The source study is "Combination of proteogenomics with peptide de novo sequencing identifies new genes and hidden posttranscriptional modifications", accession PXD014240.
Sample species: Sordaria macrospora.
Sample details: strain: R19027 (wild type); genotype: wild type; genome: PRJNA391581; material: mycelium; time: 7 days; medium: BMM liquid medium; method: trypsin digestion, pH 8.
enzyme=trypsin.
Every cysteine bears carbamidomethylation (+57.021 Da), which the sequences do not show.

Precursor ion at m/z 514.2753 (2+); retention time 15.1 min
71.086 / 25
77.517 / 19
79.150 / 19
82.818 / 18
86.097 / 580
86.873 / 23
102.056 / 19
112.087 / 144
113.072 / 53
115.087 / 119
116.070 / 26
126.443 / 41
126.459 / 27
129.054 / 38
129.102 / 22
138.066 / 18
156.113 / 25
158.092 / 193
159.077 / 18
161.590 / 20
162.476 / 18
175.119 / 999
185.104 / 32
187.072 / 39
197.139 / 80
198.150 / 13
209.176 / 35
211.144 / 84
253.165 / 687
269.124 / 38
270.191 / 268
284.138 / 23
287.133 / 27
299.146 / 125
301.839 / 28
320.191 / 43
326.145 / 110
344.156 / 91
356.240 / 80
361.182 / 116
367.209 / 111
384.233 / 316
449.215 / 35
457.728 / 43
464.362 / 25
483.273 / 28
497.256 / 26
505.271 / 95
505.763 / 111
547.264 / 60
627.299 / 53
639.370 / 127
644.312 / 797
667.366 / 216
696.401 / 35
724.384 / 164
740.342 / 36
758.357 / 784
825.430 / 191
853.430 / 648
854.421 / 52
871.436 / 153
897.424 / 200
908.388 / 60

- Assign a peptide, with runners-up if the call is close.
  IRNPWGER
Estimated probability: 99%

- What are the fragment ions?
  imm L/I 86.097 | imm E 102.056 | imm R-17 112.087 | y1-17 158.092 | internal GE-28 159.077 | y1 175.119 | internal GE 187.072 | b2-17 253.165 | b2 270.191 | internal PW 284.138 | y2-17 287.133 | y3-17 344.156 | a3 356.240 | y3 361.182 | b3-17 367.209 | b3 384.233 | y7-17^2 449.215 | y7^2 457.728 | precursor-18^2 505.271 | precursor-17^2 505.763 | y4 547.264 | a5 639.370 | y5 644.312 | b5 667.366 | b6 724.384 | y6-18 740.342 | y6 758.357 | a7 825.430 | b7 853.430 | y7-17 897.424

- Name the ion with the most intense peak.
  m/z 175.119 is y1: the last residue (R), charge 1+.

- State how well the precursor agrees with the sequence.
  Theoretical m/z = 514.2752, thus error = +0.1 ppm.

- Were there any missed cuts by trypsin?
  Uncut after R2; total 1.

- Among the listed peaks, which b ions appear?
  b2, b3, b5, b6 and b7.